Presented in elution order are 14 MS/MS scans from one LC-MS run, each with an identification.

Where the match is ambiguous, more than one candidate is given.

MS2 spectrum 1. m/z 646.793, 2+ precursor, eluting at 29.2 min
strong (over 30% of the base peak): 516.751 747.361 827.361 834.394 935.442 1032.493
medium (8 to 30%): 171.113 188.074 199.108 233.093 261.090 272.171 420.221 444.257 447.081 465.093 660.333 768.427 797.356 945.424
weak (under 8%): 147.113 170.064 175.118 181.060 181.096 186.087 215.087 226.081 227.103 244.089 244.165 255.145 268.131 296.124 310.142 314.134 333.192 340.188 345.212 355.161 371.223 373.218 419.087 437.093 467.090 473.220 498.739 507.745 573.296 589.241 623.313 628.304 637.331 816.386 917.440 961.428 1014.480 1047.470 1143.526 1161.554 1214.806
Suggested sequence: MEPTSSSEATPR (prob. 0.99)
Stretches of unproven order: M1-E2
Assignments: 175.118 (y1+ +R) | 272.171 (y2+ +P) | 373.218 (y3+ +T) | 444.257 (y4+ +A) | 573.296 (y5+ +E) | 660.333 (y6+ +S) | 747.361 (y7+ +S) | 834.394 (y8+ +S) | 935.442 (y9+ +T) | 1032.493 (y10+ +P) | 516.751 (y10++) | 261.090 (b2+ +ME) | 255.145 (y2-NH3+) | 816.386 (y8-H2O+) | 1014.480 (y10-H2O+) | 507.745 (y10-H2O++) | 1143.526 (y11-H2O+) | 233.093 (a2+) | 171.113 (int PT-CO) | 181.096 (int PT-H2O) | 199.108 (int PT) | 227.103 (int EP) | 589.241 (int PTSSSE)

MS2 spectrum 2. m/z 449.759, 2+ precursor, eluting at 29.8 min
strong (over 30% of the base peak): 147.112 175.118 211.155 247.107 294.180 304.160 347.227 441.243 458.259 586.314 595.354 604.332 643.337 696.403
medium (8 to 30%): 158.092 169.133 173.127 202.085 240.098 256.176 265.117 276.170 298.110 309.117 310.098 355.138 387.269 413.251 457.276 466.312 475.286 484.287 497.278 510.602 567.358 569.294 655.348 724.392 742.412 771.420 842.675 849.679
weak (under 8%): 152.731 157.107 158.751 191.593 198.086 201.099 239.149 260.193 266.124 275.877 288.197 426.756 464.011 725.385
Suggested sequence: RVPLEER (prob. 0.98)
Stretches of unproven order: P3-L4
Assignments: 175.118 (y1+ +R) | 304.160 (y2+ +E) | 643.337 (y5+ +PLE) | 742.412 (y6+ +V) | 256.176 (b2+ +RV) | 466.312 (b4+ +PL) | 595.354 (b5+ +E) | 724.392 (b6+ +E) | 157.107 (y1-H2O+) | 158.092 (y1-NH3+) | 725.385 (y6-NH3+) | 239.149 (b2-NH3+) | 567.358 (a5+) | 696.403 (a6+) | 441.243 (parent-NH3++)

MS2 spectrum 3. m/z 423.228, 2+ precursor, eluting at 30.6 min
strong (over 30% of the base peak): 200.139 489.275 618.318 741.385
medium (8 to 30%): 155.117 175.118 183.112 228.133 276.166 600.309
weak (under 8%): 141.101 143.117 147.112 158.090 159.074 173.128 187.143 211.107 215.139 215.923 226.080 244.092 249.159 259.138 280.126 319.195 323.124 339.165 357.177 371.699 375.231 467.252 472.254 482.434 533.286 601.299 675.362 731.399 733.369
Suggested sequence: NLENVTR (prob. 0.99)
Stretches of unproven order: none
Assignments: 175.118 (y1+ +R) | 276.166 (y2+ +T) | 375.231 (y3+ +V) | 489.275 (y4+ +N) | 618.318 (y5+ +E) | 731.399 (y6+ +L) | 228.133 (b2+ +NL) | 357.177 (b3+ +E) | 158.090 (y1-NH3+) | 259.138 (y2-NH3+) | 472.254 (y4-NH3+) | 600.309 (y5-H2O+) | 211.107 (b2-NH3+) | 339.165 (b3-H2O+) | 200.139 (a2+) | 226.080 (int EN-H2O) | 244.092 (int EN)

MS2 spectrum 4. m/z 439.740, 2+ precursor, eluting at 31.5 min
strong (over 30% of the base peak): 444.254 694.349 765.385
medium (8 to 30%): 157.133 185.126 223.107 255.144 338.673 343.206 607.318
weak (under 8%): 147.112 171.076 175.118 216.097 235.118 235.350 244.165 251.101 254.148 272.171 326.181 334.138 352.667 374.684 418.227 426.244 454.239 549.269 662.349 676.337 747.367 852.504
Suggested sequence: LASYTAPR (prob. 0.99)
Stretches of unproven order: S3-Y4
Assignments: 175.118 (y1+ +R) | 272.171 (y2+ +P) | 343.206 (y3+ +A) | 444.254 (y4+ +T) | 694.349 (y6+ +SY) | 765.385 (y7+ +A) | 185.126 (b2+ +LA) | 255.144 (y2-NH3+) | 326.181 (y3-NH3+) | 426.244 (y4-H2O+) | 676.337 (y6-H2O+) | 338.673 (y6-H2O++) | 747.367 (y7-H2O+) | 374.684 (y7-NH3++) | 254.148 (b3-H2O+) | 157.133 (a2+) | 244.165 (a3+) | 223.107 (int SY-CO) | 251.101 (int SY)

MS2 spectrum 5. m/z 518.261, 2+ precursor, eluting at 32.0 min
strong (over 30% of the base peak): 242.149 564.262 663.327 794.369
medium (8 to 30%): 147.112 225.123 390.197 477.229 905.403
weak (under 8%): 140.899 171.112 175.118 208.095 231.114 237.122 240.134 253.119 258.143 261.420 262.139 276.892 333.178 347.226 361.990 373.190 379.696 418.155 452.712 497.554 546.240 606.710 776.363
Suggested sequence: LQMVSSGADK (prob. 0.99)
Stretches of unproven order: L1-Q2
Assignments: 147.112 (y1+ +K) | 262.139 (y2+ +D) | 333.178 (y3+ +A) | 390.197 (y4+ +G) | 477.229 (y5+ +S) | 564.262 (y6+ +S) | 663.327 (y7+ +V) | 794.369 (y8+ +M) | 242.149 (b2+ +LQ) | 373.190 (b3+ +M) | 776.363 (y8-H2O+) | 905.403 (y9-NH3+) | 452.712 (y9-H2O++) | 225.123 (b2-NH3+) | 231.114 (int MV)

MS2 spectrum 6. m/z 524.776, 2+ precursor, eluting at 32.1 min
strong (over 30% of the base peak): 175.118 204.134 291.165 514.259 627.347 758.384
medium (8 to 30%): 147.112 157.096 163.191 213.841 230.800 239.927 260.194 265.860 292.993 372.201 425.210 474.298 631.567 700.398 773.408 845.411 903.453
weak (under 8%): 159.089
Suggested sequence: LREDIMSGK (prob. 0.99)
Stretches of unproven order: L1-D4
Assignments: 147.112 (y1+ +K) | 204.134 (y2+ +G) | 291.165 (y3+ +S) | 514.259 (b4+) | 627.347 (b5+ +I) | 758.384 (b6+ +M) | 845.411 (b7+ +S)

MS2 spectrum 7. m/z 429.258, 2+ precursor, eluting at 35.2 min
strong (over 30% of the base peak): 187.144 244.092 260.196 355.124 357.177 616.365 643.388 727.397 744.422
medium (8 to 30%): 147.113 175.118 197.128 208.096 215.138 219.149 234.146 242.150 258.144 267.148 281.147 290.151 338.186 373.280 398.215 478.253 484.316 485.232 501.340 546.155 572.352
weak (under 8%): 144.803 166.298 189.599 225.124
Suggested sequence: LQDQLIK (prob. 0.99)
Stretches of unproven order: none
Assignments: 147.113 (y1+ +K) | 260.196 (y2+ +I) | 373.280 (y3+ +L) | 501.340 (y4+ +Q) | 616.365 (y5+ +D) | 744.422 (y6+ +Q) | 242.150 (b2+ +LQ) | 357.177 (b3+ +D) | 485.232 (b4+ +Q) | 484.316 (y4-NH3+) | 727.397 (y6-NH3+) | 225.124 (b2-NH3+) | 244.092 (int QD)

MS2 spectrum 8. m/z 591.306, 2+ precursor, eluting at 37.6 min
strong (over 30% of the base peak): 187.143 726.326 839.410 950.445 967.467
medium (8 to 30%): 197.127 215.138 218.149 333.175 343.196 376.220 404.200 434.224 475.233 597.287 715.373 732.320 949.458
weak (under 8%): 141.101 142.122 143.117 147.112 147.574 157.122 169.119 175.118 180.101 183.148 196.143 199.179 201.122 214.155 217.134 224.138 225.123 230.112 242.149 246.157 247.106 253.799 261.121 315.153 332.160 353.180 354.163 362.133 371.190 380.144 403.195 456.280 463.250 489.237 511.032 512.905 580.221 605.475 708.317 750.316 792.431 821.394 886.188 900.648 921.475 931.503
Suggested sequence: TIQLEYTDAK (prob. 0.99)
Stretches of unproven order: T1-I2
Assignments: 147.112 (y1+ +K) | 218.149 (y2+ +A) | 333.175 (y3+ +D) | 434.224 (y4+ +T) | 597.287 (y5+ +Y) | 726.326 (y6+ +E) | 839.410 (y7+ +L) | 967.467 (y8+ +Q) | 215.138 (b2+ +TI) | 343.196 (b3+ +Q) | 456.280 (b4+ +L) | 201.122 (y2-NH3+) | 708.317 (y6-H2O+) | 821.394 (y7-H2O+) | 949.458 (y8-H2O+) | 950.445 (y8-NH3+) | 475.233 (y8-H2O++) | 197.127 (b2-H2O+) | 187.143 (a2+) | 214.155 (int IQ-CO) | 242.149 (int IQ) | 353.180 (int QLE-H2O) | 362.133 (int YTD-H2O) | 371.190 (int QLE) | 380.144 (int YTD)

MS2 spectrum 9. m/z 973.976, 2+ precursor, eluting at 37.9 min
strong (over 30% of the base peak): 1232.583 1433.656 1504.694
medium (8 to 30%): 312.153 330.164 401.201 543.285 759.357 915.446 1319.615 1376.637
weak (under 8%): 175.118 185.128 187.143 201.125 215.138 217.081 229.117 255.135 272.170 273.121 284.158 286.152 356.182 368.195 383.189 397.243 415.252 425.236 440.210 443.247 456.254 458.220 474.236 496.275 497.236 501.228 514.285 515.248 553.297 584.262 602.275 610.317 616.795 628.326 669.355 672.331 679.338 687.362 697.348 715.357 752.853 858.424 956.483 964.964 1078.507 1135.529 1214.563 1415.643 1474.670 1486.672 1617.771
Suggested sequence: IDTIAGGSPGYGVSESPSPR (prob. 0.99)
Stretches of unproven order: I1-D2, P17-S18
Assignments: 175.118 (y1+ +R) | 272.170 (y2+ +P) | 456.254 (y4+ +PS) | 543.285 (y5+ +S) | 672.331 (y6+ +E) | 759.357 (y7+ +S) | 858.424 (y8+ +V) | 915.446 (y9+ +G) | 1078.507 (y10+ +Y) | 1135.529 (y11+ +G) | 1232.583 (y12+ +P) | 616.795 (y12++) | 1319.615 (y13+ +S) | 1376.637 (y14+ +G) | 1433.656 (y15+ +G) | 1504.694 (y16+ +A) | 752.853 (y16++) | 1617.771 (y17+ +I) | 229.117 (b2+ +ID) | 330.164 (b3+ +T) | 443.247 (b4+ +I) | 514.285 (b5+ +A) | 628.326 (b7+ +GG) | 715.357 (b8+ +S) | 1214.563 (y12-H2O+) | 1415.643 (y15-H2O+) | 1486.672 (y16-H2O+) | 312.153 (b3-H2O+) | 425.236 (b4-H2O+) | 496.275 (b5-H2O+) | 553.297 (b6-H2O+) | 610.317 (b7-H2O+) | 697.348 (b8-H2O+) | 201.125 (a2+) | 415.252 (a4+) | 687.362 (a8+) | 964.964 (parent-H2O++) | 185.128 (int IA) | 187.143 (int TI-CO) | 215.138 (int TI) | 217.081 (int DT) | 401.201 (int DTIA)

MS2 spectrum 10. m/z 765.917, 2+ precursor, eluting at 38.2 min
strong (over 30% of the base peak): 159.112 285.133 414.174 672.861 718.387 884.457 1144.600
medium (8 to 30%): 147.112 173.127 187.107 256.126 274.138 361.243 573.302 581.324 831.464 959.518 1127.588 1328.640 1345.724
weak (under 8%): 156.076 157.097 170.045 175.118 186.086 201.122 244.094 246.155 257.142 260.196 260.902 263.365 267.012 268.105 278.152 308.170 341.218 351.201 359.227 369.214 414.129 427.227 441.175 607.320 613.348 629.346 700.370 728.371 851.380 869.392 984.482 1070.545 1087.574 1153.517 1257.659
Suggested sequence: SVSIGQQIHGYTIK (prob. 0.99)
Stretches of unproven order: S1-V2, G10-Y11
Assignments: 147.112 (y1+ +K) | 260.196 (y2+ +I) | 361.243 (y3+ +T) | 581.324 (y5+ +GY) | 718.387 (y6+ +H) | 831.464 (y7+ +I) | 959.518 (y8+ +Q) | 1087.574 (y9+ +Q) | 1144.600 (y10+ +G) | 629.346 (y11++ +I) | 672.861 (y12++ +S) | 187.107 (b2+ +SV) | 274.138 (b3+ +S) | 1070.545 (y9-NH3+) | 1127.588 (y10-NH3+) | 256.126 (b3-H2O+) | 369.214 (b4-H2O+) | 159.112 (a2+) | 173.127 (int SI-CO) | 186.086 (int GQ) | 201.122 (int SI) | 308.170 (int IHG) | 427.227 (int IGQQ)

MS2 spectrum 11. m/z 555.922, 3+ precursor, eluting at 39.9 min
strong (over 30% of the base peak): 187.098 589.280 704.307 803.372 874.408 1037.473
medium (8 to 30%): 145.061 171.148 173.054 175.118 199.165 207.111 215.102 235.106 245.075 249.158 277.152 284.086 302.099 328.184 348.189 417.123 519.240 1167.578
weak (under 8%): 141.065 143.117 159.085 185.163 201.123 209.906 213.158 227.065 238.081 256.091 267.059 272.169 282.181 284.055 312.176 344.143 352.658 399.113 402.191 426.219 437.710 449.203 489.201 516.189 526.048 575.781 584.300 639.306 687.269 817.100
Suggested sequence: DGEDVIYAVDYNHR (prob. 0.99)
Stretches of unproven order: D1-G2
Assignments: 175.118 (y1+ +R) | 312.176 (y2+ +H) | 426.219 (y3+ +N) | 589.280 (y4+ +Y) | 704.307 (y5+ +D) | 352.658 (y5++) | 803.372 (y6+ +V) | 402.191 (y6++) | 874.408 (y7+ +A) | 437.710 (y7++) | 1037.473 (y8+ +Y) | 519.240 (y8++) | 575.781 (y9++ +I) | 173.054 (b2+ +DG) | 302.099 (b3+ +E) | 417.123 (b4+ +D) | 516.189 (b5+ +V) | 344.143 (y5-NH3++) | 284.086 (b3-H2O+) | 399.113 (b4-H2O+) | 145.061 (a2+) | 185.163 (int VI-CO) | 207.111 (int YA-CO) | 213.158 (int VI) | 215.102 (int DV) | 227.065 (int ED-H2O) | 235.106 (int YA) | 245.075 (int ED) | 249.158 (int IY-CO) | 277.152 (int IY) | 328.184 (int DVI) | 348.189 (int IYA) | 449.203 (int YAVD)

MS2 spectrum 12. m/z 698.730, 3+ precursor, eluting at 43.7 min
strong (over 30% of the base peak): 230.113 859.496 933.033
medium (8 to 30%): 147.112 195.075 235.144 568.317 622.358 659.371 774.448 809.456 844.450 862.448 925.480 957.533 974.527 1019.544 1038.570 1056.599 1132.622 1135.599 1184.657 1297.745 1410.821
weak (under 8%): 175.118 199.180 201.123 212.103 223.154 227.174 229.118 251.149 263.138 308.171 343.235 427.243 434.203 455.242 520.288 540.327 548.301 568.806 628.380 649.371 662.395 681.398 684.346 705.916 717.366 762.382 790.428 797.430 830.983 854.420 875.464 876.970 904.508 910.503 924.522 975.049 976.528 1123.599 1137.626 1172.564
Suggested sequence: TQFGLHLLQVLSEREPVK (prob. 0.99)
Stretches of unproven order: T1-Q2, S12-E13, R14-E15, P16-V17
Assignments: 147.112 (y1+ +K) | 343.235 (y3+ +PV) | 628.380 (y5+ +RE) | 844.450 (y7+ +SE) | 957.533 (y8+ +L) | 1056.599 (y9+ +V) | 1184.657 (y10+ +Q) | 1297.745 (y11+ +L) | 649.371 (y11++) | 1410.821 (y12+ +L) | 705.916 (y12++) | 774.448 (y13++ +H) | 830.983 (y14++ +L) | 859.496 (y15++ +G) | 933.033 (y16++ +F) | 622.358 (y16+++) | 230.113 (b2+ +TQ) | 434.203 (b4+ +FG) | 684.346 (b6+ +LH) | 797.430 (b7+ +L) | 910.503 (b8+ +L) | 1038.570 (b9+ +Q) | 1137.626 (b10+ +V) | 974.527 (b17++) | 455.242 (y4-NH3+) | 520.288 (y9-NH3++) | 924.522 (y16-NH3++) | 212.103 (b2-H2O+) | 199.180 (int LL-CO) | 201.123 (int LS) | 223.154 (int LH-CO) | 227.174 (int LL) | 251.149 (int LH) | 308.171 (int GLH)

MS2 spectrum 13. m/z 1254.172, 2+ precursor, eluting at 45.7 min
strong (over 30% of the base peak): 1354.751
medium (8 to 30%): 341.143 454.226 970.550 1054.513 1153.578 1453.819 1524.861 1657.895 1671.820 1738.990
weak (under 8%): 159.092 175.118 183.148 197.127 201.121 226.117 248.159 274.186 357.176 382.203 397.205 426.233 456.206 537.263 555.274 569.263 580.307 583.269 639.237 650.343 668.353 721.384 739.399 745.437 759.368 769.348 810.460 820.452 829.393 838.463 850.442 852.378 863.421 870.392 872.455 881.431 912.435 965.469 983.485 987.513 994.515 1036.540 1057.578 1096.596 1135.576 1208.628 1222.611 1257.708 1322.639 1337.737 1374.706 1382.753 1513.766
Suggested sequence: WEPQDLTLAVPSLSPQGVDLLTK (prob. 0.99)
Stretches of unproven order: W1-E2, P3-L6, S12-L13, P15-Q16, G17-L21, T22-K23
Assignments: 248.159 (y2+ +TK) | 745.437 (y7+) | 970.550 (y9+ +PQ) | 1057.578 (y10+ +S) | 1257.708 (y12+ +SL) | 1354.751 (y13+ +P) | 1453.819 (y14+ +V) | 1524.861 (y15+ +A) | 1738.990 (y17+ +TL) | 1096.596 (y21++) | 769.348 (b6+) | 870.392 (b7+ +T) | 983.485 (b8+ +L) | 1054.513 (b9+ +A) | 1153.578 (b10+ +V) | 1337.737 (y13-NH3+) | 810.460 (y16-H2O++) | 639.237 (b5-NH3+) | 852.378 (b7-H2O+) | 965.469 (b8-H2O+) | 1135.576 (b10-H2O+) | 197.127 (int VP) | 201.121 (int SL) | 226.117 (int PQ) | 341.143 (int PQD) | 357.176 (int QDL) | 426.233 (int LSPQ) | 454.226 (int PQDL) | 555.274 (int PQDLT) | 668.353 (int PQDLTL) | 159.092 (imm. W)

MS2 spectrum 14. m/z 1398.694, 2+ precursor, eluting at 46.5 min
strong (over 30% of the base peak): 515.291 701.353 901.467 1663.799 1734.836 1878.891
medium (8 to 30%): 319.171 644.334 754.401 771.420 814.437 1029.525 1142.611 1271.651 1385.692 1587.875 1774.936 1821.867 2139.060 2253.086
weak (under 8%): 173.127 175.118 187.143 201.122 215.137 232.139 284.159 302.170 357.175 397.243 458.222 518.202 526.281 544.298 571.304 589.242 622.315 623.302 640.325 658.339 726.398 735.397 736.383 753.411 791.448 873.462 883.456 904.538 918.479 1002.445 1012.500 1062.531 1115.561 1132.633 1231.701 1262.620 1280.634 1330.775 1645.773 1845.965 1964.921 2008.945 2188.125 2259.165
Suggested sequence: SLTLENLFGSAFMNELQSIGEPVSGR (prob. 0.99)
Stretches of unproven order: S1-L2, L4-E5, P22-V23
Assignments: 175.118 (y1+ +R) | 232.139 (y2+ +G) | 319.171 (y3+ +S) | 515.291 (y5+ +PV) | 644.334 (y6+ +E) | 701.353 (y7+ +G) | 814.437 (y8+ +I) | 901.467 (y9+ +S) | 1029.525 (y10+ +Q) | 1142.611 (y11+ +L) | 1271.651 (y12+ +E) | 1385.692 (y13+ +N) | 1663.799 (y15+ +FM) | 1734.836 (y16+ +A) | 1821.867 (y17+ +S) | 1878.891 (y18+ +G) | 2253.086 (y21+ +NLF) | 201.122 (b2+ +SL) | 302.170 (b3+ +T) | 544.298 (b5+ +LE) | 658.339 (b6+ +N) | 771.420 (b7+ +L) | 918.479 (b8+ +F) | 1062.531 (b10+ +GS) | 1280.634 (b12+ +AF) | 883.456 (y9-H2O+) | 1012.500 (y10-NH3+) | 2008.945 (y19-NH3+) | 284.159 (b3-H2O+) | 397.243 (b4-H2O+) | 526.281 (b5-H2O+) | 640.325 (b6-H2O+) | 753.411 (b7-H2O+) | 1115.561 (b11-H2O+) | 1964.921 (b18-H2O+) | 173.127 (a2+) | 187.143 (int LT-CO) | 215.137 (int LT) | 357.175 (int LEN) | 458.222 (int TLEN)

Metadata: Source species: Arabidopsis thaliana. The protease used was trypsin.